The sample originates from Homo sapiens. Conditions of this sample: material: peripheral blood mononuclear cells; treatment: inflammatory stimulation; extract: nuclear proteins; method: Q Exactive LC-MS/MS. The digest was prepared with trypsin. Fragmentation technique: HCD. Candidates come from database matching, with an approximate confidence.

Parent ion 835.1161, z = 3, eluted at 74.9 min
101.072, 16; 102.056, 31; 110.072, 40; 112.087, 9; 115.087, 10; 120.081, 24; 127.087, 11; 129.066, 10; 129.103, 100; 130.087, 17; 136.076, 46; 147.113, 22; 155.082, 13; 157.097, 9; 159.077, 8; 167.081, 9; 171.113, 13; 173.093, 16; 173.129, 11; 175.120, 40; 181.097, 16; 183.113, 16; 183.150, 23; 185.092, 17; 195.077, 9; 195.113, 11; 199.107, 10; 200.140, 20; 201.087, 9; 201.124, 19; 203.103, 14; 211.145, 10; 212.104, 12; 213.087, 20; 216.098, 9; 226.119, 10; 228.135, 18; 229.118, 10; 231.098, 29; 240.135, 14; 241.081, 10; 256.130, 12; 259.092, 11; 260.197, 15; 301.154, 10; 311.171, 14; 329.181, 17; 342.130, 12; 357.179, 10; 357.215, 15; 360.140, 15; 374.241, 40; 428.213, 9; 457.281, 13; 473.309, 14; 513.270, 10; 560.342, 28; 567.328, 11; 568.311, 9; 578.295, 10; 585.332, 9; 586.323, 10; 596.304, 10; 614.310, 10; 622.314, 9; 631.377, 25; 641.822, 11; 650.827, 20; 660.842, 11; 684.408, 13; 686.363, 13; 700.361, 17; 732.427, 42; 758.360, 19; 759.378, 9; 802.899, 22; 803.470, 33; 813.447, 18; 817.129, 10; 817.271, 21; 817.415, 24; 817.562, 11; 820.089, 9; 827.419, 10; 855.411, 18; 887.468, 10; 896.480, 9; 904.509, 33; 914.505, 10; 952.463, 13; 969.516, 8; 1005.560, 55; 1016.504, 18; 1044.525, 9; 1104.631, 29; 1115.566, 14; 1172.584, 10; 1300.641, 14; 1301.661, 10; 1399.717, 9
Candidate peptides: {"KAEKQVETEEAGVVTTATASVNLK": "99%"}
Mods: none; Precursor error: +3.5 ppm; Explained intensity: 50%; Bond coverage: 21 of 23; Source protein: PC4 and SFRS1-interacting protein (PSIP1, O75475); Organism: Homo sapiens; Precursor neutral mass: 2502.326 Da
Matched peaks: 101.072 -> imm Q, 102.056 -> imm E, 129.103 -> y1-H2O, 130.087 -> y1-NH3, 147.113 -> y1, 183.113 -> b2-NH3, 200.140 -> b2, 228.135 -> internal AGV, 260.197 -> y2, 301.154 -> internal SVN, 311.171 -> b3-H2O, 329.181 -> b3, 342.130 -> internal ETE-H2O, 357.179 -> internal QVE, 357.215 -> y3-NH3, 360.140 -> internal ETE, 374.241 -> y3, 457.281 -> b4, 473.309 -> y4, 513.270 -> b9-H2O^2, 560.342 -> y5, 567.328 -> b5-H2O, 568.311 -> b5-NH3, 585.332 -> b5, 622.314 -> b11^2, 631.377 -> y6, 641.822 -> b12-H2O^2, 650.827 -> b12^2, 684.408 -> b6, 700.361 -> b13^2, 732.427 -> y7, 803.470 -> y8, 813.447 -> b7, 896.480 -> b8-H2O, 904.509 -> y9, 914.505 -> b8, 1005.560 -> y10, 1104.631 -> y11, 1172.584 -> b10, 1300.641 -> b12, 1399.717 -> b13